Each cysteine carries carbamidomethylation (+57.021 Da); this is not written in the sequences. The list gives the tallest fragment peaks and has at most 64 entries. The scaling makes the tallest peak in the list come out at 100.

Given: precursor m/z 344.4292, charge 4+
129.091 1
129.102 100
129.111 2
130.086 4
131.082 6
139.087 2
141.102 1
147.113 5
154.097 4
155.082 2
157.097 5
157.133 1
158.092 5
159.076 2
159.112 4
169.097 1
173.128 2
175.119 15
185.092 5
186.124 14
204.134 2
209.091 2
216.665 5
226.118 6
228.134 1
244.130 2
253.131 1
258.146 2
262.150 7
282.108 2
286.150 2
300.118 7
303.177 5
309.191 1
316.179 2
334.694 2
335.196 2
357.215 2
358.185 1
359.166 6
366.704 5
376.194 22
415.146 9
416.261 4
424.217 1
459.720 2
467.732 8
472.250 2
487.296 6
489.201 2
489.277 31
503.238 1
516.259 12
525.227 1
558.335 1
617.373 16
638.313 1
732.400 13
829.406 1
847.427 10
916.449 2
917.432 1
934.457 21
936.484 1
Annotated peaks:
131.08: a2+
157.10: internal-PS-CO
158.09: y1-NH3+
159.08: b2+
175.12: y1+
185.09: internal-PS
186.12: internal-GK
228.13: internal-LN
244.13: internal-DK
262.15: y2+
282.11: internal-PSD-H2O
300.12: internal-PSD
309.19: y5++
357.22: internal-DKL
358.19: y3-H2O+
359.17: y3-NH3+
366.70: y6++
376.19: y3+
415.15: internal-PSDD
424.22: y7++
467.73: y8++
472.25: y4-NH3+
489.28: y4+
516.26: y9++
617.37: y5+
732.40: y6+
847.43: y7+
916.45: y8-H2O+
917.43: y8-NH3+
934.46: y8+
Peptide: ASGKPSDDKLNSR - 99%
PTMs: none
Formula: C55H95N19O22
Calculated mass: 1373.6899 Da
Matched intensity: 56%
Backbone bonds with an ion: 10 of 12
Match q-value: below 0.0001
From protein: Protein-glutamine gamma-glutamyltransferase 4 (Tgm4, Q8BZH1)
Order taken from the database: A1-S2, G3-K4

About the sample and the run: The sample under study is from Mus musculus. The digesting enzyme was trypsin. Precursors were fragmented using HCD; instrument: Q Exactive.